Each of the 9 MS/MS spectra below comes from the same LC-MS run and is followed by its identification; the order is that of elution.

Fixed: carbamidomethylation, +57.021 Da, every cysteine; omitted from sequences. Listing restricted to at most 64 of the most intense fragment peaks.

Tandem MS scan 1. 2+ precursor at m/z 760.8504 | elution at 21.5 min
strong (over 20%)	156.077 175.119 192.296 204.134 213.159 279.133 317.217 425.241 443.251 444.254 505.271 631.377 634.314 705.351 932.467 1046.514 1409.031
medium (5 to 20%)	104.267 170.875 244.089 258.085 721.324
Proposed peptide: GSGSDANGGLAEATASR, highly likely
Modified residues: none; Error: -0.0 ppm; Species: Oryza sativa; Residues the ladder does not order: G1-A6, G8-L10, A13-S16
Marked peaks:
- 175.12: y1
- 505.27: y5
- 634.31: y6
- 705.35: y7
- 932.47: y10
- 1046.51: y11

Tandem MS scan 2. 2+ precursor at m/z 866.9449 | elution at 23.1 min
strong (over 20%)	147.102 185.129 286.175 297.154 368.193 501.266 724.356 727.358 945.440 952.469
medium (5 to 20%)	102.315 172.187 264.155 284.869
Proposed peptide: ALTPAQAQPQPEPAADK, highly likely
Modified residues: none; Error: -2.3 ppm; Species: Oryza sativa; Residues the ladder does not order: A1-L2, P4-Q8, P9-Q10, P11-E12, P13-K17
Marked peaks:
- 501.27: y5
- 727.36: y7
- 952.47: y9
- 724.36: y14²⁺
- 185.13: b2
- 286.18: b3
- 297.15: int PAQ
- 368.19: int PAQA

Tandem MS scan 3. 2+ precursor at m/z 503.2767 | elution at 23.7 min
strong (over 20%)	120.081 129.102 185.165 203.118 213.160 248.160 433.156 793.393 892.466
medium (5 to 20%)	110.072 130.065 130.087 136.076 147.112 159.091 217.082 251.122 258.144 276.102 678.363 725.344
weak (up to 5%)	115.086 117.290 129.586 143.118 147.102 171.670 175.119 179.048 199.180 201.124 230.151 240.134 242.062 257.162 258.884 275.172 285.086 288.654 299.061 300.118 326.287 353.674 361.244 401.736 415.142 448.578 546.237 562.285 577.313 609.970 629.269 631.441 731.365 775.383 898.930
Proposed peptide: IVDTTDITK, almost certain
Modified residues: none; Error: -0.1 ppm; Residues the ladder does not order: T5-D6
Marked peaks:
- 147.11: y1
- 248.16: y2
- 361.24: y3
- 577.31: y5
- 678.36: y6
- 793.39: y7
- 892.47: y8
- 213.16: b2
- 129.10: y1-H2O
- 130.09: y1-NH3
- 230.15: y2-H2O
- 775.38: y7-H2O
- 185.17: a2
- 217.08: int DT
- 433.16: int DTTD

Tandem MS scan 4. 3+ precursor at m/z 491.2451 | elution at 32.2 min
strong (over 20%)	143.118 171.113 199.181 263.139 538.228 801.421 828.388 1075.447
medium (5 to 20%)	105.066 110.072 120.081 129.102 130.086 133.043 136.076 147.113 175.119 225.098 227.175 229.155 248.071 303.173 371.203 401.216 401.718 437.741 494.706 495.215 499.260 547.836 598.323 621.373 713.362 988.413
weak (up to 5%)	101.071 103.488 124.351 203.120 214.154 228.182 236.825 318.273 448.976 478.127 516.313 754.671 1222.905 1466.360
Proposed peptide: LLGISCDDVQSHK, almost certain
Modified residues: only the fixed ones; Error: -0.1 ppm; Species: Oryza sativa; Residues the ladder does not order: G3-I4, S11-H12
Marked peaks:
- 147.11: y1
- 371.20: y3
- 499.26: y4
- 598.32: y5
- 713.36: y6
- 828.39: y7
- 988.41: y8
- 494.71: y8²⁺
- 1075.45: y9
- 538.23: y9²⁺
- 227.18: b2
- 129.10: y1-H2O
- 130.09: y1-NH3
- 199.18: a2
- 143.12: int LG-CO
- 171.11: int LG
- 225.10: int SH
- 248.07: int SC
- 478.13: int SCDD
- 101.07: immonium Q
- 110.07: immonium H
- 133.04: immonium C(cam)

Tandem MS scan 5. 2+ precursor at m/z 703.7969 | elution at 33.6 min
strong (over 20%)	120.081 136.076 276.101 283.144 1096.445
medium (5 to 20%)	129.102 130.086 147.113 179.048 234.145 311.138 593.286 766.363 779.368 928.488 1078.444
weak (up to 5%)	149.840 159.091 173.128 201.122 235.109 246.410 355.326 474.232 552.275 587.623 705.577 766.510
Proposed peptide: YFSDDWSSNASK, highly likely
Modified residues: none; Error: +0.4 ppm; Residues the ladder does not order: Y1-F2, S3-D5, S7-A10
Marked peaks:
- 147.11: y1
- 234.15: y2
- 593.29: y6
- 779.37: y7
- 1096.45: y10
- 311.14: b2
- 129.10: y1-H2O
- 130.09: y1-NH3
- 1078.44: y10-H2O
- 283.14: a2
- 235.11: int FS
- 120.08: immonium F
- 136.08: immonium Y
- 159.09: immonium W

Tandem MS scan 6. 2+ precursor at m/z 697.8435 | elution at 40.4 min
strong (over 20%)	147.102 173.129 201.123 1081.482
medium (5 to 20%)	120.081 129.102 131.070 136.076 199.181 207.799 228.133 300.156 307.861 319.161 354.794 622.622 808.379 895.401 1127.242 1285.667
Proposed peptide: SLLGESNEFVGDK, highly likely
Modified residues: none; Error: -0.1 ppm; Residues the ladder does not order: S1-L2, G4-E5, N7-V10, G11-K13
Marked peaks:
- 319.16: y3
- 808.38: y7
- 895.40: y8
- 1081.48: y10
- 201.12: b2
- 129.10: y1-H2O
- 173.13: a2
- 300.16: int LGE
- 120.08: immonium F

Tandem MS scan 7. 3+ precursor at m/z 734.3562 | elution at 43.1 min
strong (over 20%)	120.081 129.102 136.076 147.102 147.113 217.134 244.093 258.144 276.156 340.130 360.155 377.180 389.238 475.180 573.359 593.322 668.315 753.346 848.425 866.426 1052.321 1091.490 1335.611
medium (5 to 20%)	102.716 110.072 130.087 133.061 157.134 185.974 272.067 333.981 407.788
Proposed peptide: VQTEHASLPFDDQCAILEK, highly likely
Modified residues: only the fixed ones; Error: -0.1 ppm; Residues the ladder does not order: V1-S7, P9-F10, D11-C14, A15-I16
Marked peaks:
- 147.11: y1
- 276.16: y2
- 389.24: y3
- 573.36: y5
- 1091.49: y9
- 1335.61: y11
- 668.32: y11²⁺
- 753.35: b7
- 377.18: b7²⁺
- 866.43: b8
- 129.10: y1-H2O
- 130.09: y1-NH3
- 258.14: y2-H2O
- 848.43: b8-H2O
- 244.09: int DQ
- 360.16: int PFD
- 475.18: int PFDD
- 110.07: immonium H
- 120.08: immonium F

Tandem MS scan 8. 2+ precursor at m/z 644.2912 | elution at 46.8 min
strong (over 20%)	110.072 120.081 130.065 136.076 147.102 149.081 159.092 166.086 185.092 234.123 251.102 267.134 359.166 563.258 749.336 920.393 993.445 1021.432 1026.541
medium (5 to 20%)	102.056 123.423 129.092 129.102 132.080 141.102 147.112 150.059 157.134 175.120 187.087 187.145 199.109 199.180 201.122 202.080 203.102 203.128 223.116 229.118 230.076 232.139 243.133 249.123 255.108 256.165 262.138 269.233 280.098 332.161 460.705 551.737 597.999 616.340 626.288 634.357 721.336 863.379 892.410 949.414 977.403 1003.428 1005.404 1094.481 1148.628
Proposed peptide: RSDFGWNGTTF, almost certain
Modified residues: none; Error: -0.1 ppm; Species: Oryza sativa; Residues the ladder does not order: R1-D3, F4-G5
Marked peaks:
- 166.09: y1
- 267.13: y2
- 359.17: b3
- 563.26: b5
- 749.34: b6
- 863.38: b7
- 920.39: b8
- 460.71: b8²⁺
- 249.12: y2-H2O
- 1003.43: b9-H2O
- 721.34: a6
- 892.41: a8
- 185.09: int TT-H2O
- 203.10: int TT
- 120.08: immonium F
- 159.09: immonium W

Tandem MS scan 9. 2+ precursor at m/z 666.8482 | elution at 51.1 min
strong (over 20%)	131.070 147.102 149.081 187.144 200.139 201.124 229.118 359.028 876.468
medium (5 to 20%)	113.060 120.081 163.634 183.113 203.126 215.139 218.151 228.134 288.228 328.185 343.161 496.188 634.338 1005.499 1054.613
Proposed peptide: DLVEEISESLAK, highly likely
Modified residues: none; Error: -0.1 ppm; Residues the ladder does not order: D1-L2, E5-I6, S7-L10, A11-K12
Marked peaks:
- 218.15: y2
- 634.34: y6
- 876.47: y8
- 1005.50: y9
- 229.12: b2
- 328.19: b3
- 200.14: y2-H2O
- 201.12: a2

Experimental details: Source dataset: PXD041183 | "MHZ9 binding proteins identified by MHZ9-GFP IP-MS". The sample was taken from Oryza sativa. The sample: material: etiolated seedlings; treatment: ethylene; dose: 10 μL/L; time: 8 h ethylene, 2-day-old seedlings; extract: GFP-Trap immunoprecipitation. Proteolysis: trypsin. Measurements were performed with Q Exactive as the instrument.